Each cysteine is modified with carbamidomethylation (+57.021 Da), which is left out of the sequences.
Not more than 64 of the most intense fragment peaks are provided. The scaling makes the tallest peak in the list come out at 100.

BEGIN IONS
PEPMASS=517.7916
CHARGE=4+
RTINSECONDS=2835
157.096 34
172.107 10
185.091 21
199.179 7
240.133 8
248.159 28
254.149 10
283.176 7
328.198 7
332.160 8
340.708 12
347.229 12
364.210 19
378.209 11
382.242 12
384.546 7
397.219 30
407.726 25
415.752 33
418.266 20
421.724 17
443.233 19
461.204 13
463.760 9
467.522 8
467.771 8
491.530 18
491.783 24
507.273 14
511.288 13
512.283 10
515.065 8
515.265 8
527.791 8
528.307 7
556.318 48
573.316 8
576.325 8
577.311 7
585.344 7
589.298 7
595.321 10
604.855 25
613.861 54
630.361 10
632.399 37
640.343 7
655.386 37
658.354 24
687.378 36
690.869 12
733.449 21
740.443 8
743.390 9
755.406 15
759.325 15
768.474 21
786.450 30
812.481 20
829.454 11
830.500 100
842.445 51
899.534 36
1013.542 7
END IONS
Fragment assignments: {"y2": 248.159, "y3": 347.229, "y4": 418.266, "y6": 632.399, "y7": 733.449, "y8": 830.500, "y8²⁺": 415.752, "y11²⁺": 613.861, "b2": 185.091, "b3": 332.160, "b4": 461.204, "b5": 589.298, "b8": 842.445, "b8²⁺": 421.724, "y8-H2O": 812.481, "y9-NH3²⁺": 528.307, "y10-H2O²⁺": 556.318, "y11-H2O²⁺": 604.855, "a2": 157.096, "int(PGV)": 254.149, "int(KPG)": 283.176, "int(KPGV)": 382.242, "int(PGK(gg))": 397.219, "int(PGK(gg)PT)": 595.321}
Sequence: SPFEKPGVPGK(gg)PTITAVTK (high)
Modifications: a diglycine remnant of ubiquitin on K11
Calculated monoisotopic mass: 2067.1364 Da
Matched intensity: 53%
Cleavages seen: 11 of 18
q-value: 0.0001
Protein: Titin (Ttn, A2ASS6)
Observed mass: 2067.137 Da

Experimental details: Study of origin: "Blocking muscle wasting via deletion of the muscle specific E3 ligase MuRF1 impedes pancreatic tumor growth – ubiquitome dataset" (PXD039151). The sample was sourced from Mus musculus. Sample details: material: tibialis anterior muscle (pooled); extract: diGly (K-ε-GG) ubiquitin remnant peptide enrichment. The protease used was trypsin. The instrument was Orbitrap Fusion Lumos, and the fragmentation method was HCD.